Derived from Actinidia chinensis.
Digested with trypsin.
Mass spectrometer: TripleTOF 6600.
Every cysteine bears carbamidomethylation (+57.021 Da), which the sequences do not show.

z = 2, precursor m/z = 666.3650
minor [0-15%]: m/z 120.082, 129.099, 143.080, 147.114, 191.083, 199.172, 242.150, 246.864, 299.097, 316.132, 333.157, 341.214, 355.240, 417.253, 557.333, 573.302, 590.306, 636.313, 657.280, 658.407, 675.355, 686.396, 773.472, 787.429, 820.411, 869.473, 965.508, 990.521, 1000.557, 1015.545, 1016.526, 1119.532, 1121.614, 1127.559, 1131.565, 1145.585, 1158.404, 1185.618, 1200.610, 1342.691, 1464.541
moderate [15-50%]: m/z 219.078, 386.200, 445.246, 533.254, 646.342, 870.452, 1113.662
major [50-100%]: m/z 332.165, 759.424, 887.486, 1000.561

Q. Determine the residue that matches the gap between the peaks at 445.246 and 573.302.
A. The difference is 128.056, which corresponds to glutamine (Q), residue mass 128.059.

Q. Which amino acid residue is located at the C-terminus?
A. K, lysine.

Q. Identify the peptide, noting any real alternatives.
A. {"SMIIQILEQEK": "99%"}

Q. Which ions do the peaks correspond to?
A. y1 147.114, a2 191.083, b2 219.078, internal-IQ 242.150, b3 332.165, y3-H2O 386.200, a4 417.253, b4 445.246, y4 533.254, y9^2 557.333, b5 573.302, y5 646.342, b6 686.396, y6 759.424, y7-H2O 869.473, y7-NH3 870.452, y7 887.486, y8 1000.561, y9 1113.662, b10 1185.618

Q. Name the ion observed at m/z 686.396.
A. Assignment for m/z 686.396: b6, i.e. the first 6 residues (SMIIQI), charge 1+.

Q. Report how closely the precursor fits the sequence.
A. The m/z should be 666.3656 in theory, so the error is -0.9 ppm.